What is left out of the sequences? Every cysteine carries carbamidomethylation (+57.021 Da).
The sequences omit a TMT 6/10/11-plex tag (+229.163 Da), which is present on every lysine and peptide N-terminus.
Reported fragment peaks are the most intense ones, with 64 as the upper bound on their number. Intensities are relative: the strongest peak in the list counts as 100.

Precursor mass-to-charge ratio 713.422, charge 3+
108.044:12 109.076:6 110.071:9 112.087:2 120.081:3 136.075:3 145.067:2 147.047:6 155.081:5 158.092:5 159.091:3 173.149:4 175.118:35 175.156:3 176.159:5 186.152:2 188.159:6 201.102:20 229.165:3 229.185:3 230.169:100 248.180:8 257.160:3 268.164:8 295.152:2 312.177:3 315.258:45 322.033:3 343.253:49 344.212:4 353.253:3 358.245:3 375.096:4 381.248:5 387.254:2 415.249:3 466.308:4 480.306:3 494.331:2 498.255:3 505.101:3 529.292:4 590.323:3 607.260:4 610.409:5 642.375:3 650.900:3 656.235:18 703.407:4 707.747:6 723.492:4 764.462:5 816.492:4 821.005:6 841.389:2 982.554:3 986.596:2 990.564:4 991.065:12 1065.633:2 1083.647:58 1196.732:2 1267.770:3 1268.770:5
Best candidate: NANLSTIKQVLWHR, 0.99
Modified residues: only the fixed ones
Monoisotopic mass: 2137.2526 Da
Intensity explained: 35%
Bonds covered: 9 of 13
Precursor neutral mass: 2137.244 Da
Order not fixed by the main ion series: S5-K8, Q9-V10
Marked peaks: 110.071: H immonium, 112.087: R-NH3 immonium, 158.092: y1-NH3, 159.091: W immonium, 175.118: y1, 230.169: intact tag, 295.152: y2-NH3, 312.177: y2, 344.212: b1, 387.254: a2, 415.249: b2, 498.255: y3, 529.292: b3, 642.375: b4, 650.900: b8(2+), 707.747: precursor-NH3(3+), 764.462: b10(2+), 821.005: b11(2+)

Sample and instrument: Origin (species): Mus musculus. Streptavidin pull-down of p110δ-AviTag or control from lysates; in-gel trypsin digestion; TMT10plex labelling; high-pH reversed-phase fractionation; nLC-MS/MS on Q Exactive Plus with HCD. The sample: material: CD4+ T cell blasts; extract: streptavidin affinity purification; mixed: p110δ-AviTag vs control pull-down, unstimulated vs TCR-stimulated. Protease: trypsin. Measured on Q Exactive Plus (HCD).